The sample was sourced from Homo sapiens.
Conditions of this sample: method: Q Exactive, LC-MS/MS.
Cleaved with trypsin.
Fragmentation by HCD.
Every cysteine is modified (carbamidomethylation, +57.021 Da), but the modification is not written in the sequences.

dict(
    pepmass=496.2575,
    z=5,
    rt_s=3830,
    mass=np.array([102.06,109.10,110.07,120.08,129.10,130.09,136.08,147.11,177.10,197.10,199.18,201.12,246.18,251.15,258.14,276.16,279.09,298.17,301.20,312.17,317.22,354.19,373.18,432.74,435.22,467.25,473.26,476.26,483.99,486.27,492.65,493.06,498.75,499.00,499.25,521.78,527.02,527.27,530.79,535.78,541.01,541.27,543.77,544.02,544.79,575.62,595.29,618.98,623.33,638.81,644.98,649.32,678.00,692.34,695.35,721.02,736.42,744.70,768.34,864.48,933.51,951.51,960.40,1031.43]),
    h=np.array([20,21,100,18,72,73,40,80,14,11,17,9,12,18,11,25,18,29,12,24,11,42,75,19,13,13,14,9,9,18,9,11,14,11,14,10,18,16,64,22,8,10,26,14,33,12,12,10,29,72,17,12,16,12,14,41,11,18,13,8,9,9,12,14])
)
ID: TRDLHIQSHISEN(deam)RDEVEAVK
Posterior probability: 99%
Modifications: deamidation on N13
Calculated monoisotopic mass: 2476.2306 Da
Backbone bonds with an ion: 15 of 20
Protein: Guanine deaminase (GDA, Q9Y2T3)
Location: 232-252
Species: Homo sapiens
Measured neutral mass: 2476.251 Da
Order not fixed by the main ion series: T1-D3, E12-N13, R14-E16
Matched peaks: imm H at 110.07, y1 at 147.11, b3 at 373.18, y1-NH3 at 130.09, y11 2+ at 638.81, y1-H2O at 129.10, b18 3+ at 721.02, b9 2+ at 544.79, b5 at 623.33, b5 2+ at 312.17, b9-H2O 2+ at 535.78, imm E at 102.06, b7 2+ at 432.74, LH internal at 251.15, b19 3+ at 744.70, b4 at 486.27, b16 3+ at 644.98, b17 3+ at 678.00, y8 2+ at 473.26, y12 2+ at 695.35, b8-H2O 2+ at 467.25, y10 2+ at 595.29, y2 at 246.18, b6 at 736.42, y3 at 317.22, y16 3+ at 618.98, b8 2+ at 476.26, b8 at 951.51, p-H2O 5+ at 492.65, IS internal at 201.12, b7 at 864.48